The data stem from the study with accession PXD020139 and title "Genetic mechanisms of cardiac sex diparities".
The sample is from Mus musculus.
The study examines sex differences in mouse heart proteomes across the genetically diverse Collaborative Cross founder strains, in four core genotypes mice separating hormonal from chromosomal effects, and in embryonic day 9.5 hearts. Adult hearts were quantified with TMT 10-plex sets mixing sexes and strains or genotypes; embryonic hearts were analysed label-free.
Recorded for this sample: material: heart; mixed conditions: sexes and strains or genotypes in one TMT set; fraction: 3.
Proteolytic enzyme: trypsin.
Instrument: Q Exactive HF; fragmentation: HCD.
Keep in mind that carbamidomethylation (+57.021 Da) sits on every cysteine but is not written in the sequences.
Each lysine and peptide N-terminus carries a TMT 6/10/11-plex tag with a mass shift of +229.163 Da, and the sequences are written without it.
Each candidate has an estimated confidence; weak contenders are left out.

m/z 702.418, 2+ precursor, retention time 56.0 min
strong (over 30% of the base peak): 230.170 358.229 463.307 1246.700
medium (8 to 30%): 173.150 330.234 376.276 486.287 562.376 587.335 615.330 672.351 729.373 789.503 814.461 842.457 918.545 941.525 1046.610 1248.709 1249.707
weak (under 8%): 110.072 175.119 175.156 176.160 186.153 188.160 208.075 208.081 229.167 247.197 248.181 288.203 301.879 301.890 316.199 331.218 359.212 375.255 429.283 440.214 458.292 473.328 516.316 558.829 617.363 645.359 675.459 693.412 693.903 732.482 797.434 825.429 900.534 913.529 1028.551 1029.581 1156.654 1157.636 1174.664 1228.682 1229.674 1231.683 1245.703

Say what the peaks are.
cleaved tag (230.170), a1 (330.234), b1 (358.229), y1 (376.276), a2 (458.292), y2 (463.307), b2 (486.287), y3 (562.376), a3 (587.335), b3 (615.330), b4 (672.351), y4 (675.459), precursor-H2O++ (693.412), precursor-NH3++ (693.903), b5 (729.373), y5 (732.482), y6 (789.503), a6 (814.461), b6-NH3 (825.429), b6 (842.457), y7-H2O (900.534), a7 (913.529), y7 (918.545), b7 (941.525), b8 (1028.551), y8-NH3 (1029.581), y8 (1046.610)

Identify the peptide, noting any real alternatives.
QQEGGIVSK [0.99]

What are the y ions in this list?
y1, y2, y3, y4, y5, y6, y7 and y8.

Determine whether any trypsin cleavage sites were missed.
No missed cleavages.

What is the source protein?
Heat shock protein beta-8 (Hspb8, Q9JK92), residues 129 to 137.